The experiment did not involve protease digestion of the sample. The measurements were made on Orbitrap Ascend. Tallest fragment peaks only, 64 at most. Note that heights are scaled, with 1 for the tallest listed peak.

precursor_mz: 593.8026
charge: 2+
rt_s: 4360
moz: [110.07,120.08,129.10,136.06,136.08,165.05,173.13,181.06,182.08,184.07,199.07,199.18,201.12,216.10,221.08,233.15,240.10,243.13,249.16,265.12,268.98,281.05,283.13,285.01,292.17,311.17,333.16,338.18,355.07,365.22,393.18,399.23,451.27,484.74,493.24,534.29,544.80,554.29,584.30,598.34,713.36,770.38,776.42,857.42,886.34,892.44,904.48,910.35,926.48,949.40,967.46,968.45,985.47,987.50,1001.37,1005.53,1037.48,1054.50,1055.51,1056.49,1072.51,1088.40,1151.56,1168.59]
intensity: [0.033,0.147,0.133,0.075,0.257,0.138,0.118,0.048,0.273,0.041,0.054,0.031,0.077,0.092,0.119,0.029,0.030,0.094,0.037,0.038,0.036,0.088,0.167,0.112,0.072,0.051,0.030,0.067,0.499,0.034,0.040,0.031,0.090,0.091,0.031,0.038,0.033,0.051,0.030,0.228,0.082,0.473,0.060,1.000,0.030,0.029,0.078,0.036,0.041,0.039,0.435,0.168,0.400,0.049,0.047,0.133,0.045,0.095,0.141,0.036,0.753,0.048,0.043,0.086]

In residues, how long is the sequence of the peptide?
It has 9 residues.

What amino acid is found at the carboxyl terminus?
Residue: tyrosine (Y).

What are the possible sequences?
YKLELEQTY
Est. probability: 0.99

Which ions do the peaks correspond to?
136.08 = immonium Y, 182.08 = y1, 265.12 = y2-H2O, 283.13 = y2, 292.17 = b2, 393.18 = y3-H2O, 534.29 = b4, 776.42 = b6, 904.48 = b7, 1005.53 = b8
Probable co-eluting peptide: ISQSGDFLRY, 2+, precursor 593.30. Ions: 201.12 = b2, 338.18 = y2, 451.27 = y3, 598.34 = y4, 713.36 = y5, 770.38 = y6, 857.42 = y7, 985.47 = y8, 1072.51 = y9